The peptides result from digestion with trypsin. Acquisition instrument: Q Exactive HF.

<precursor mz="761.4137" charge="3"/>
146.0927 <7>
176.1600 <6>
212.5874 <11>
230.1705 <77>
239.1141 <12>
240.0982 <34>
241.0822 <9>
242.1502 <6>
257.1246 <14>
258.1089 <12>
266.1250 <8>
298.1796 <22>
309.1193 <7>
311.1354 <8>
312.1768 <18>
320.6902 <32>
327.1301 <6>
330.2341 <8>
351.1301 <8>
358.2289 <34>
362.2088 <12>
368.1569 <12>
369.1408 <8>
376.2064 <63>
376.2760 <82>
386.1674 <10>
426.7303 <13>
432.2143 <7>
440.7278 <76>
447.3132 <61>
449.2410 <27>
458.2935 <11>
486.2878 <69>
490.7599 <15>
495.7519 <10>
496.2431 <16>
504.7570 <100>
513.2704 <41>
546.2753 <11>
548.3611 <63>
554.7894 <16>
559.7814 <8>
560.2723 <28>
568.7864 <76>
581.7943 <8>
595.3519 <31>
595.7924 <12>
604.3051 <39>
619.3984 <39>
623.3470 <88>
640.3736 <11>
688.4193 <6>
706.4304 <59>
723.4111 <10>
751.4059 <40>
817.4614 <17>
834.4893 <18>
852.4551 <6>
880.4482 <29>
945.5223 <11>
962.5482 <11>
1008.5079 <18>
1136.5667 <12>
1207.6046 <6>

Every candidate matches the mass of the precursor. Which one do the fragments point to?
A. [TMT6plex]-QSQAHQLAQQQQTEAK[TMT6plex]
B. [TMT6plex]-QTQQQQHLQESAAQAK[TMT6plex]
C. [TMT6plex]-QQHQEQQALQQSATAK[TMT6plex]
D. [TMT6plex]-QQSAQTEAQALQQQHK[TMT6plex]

Answer: C
How many b and y ions does each candidate match? 4 for A, 4 for B, 21 for C and 3 for D.

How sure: 0.99
Matched peaks:
504.7570 b6++
623.3470 b3
376.2760 y1
230.1705 whole tag
440.7278 b5++
568.7864 b7++
486.2878 b2
376.2064 b4++
548.3611 y3
447.3132 y2
706.4304 y5
751.4059 b4
604.3051 b8++
619.3984 y4
358.2289 b1
240.0982 internal QE-H2O
595.3519 a3
880.4482 b5
560.2723 b7-NH3++
834.4893 y6
312.1768 b3++
1008.5079 b6
817.4614 y6-NH3
496.2431 b6-NH3++
257.1246 internal QQ
258.1089 internal QE
368.1569 internal QEQ-H2O
595.7924 b8-NH3++
1136.5667 b7
945.5223 y7-NH3
962.5482 y7
458.2935 a2
723.4111 a4
495.7519 b6-H2O++
386.1674 internal QEQ
266.1250 internal QH
559.7814 b7-H2O++
330.2341 a1
432.2143 b5-NH3++
242.1502 internal LQ
1207.6046 b8
852.4551 a5
688.4193 y5-H2O